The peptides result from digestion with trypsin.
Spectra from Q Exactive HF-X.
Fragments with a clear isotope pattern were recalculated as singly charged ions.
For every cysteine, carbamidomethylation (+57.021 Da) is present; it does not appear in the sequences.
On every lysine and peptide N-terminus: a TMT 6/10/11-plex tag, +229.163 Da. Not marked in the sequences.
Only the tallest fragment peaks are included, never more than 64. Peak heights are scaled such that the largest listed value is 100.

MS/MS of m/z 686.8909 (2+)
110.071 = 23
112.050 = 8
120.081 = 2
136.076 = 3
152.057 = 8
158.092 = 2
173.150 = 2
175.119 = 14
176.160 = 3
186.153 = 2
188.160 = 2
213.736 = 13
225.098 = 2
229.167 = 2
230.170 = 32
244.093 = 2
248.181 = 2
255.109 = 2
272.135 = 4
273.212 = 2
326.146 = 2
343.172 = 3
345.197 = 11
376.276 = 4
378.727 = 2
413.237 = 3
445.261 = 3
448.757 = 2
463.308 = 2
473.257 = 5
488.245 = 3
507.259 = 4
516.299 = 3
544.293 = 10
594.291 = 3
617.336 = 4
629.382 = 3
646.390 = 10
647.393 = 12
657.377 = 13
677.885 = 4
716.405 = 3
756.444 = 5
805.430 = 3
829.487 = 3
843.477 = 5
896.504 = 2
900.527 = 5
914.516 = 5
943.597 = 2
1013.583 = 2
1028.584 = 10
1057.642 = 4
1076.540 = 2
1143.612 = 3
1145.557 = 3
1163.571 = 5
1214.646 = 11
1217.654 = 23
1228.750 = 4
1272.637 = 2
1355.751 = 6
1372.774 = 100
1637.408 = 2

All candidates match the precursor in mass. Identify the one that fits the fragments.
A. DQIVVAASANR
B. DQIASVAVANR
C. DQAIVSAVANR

Chosen: C (DQAIVSAVANR).

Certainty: 99%
Fragment assignments: 158.092 (y1-NH3) | 175.119 (y1) | 230.170 (tag ion) | 272.135 (y2-NH3) | 343.172 (y3-NH3) | 345.197 (b1) | 445.261 (a2) | 473.257 (b2) | 516.299 (a3) | 544.293 (b3) | 617.336 (y6) | 629.382 (a4) | 657.377 (b4) | 677.885 (precursor-H2O^2) | 716.405 (y7) | 756.444 (b5) | 829.487 (y8) | 843.477 (b6) | 896.504 (b7-H2O) | 900.527 (y9) | 914.516 (b7) | 1013.583 (b8) | 1028.584 (y10) | 1372.774 (precursor)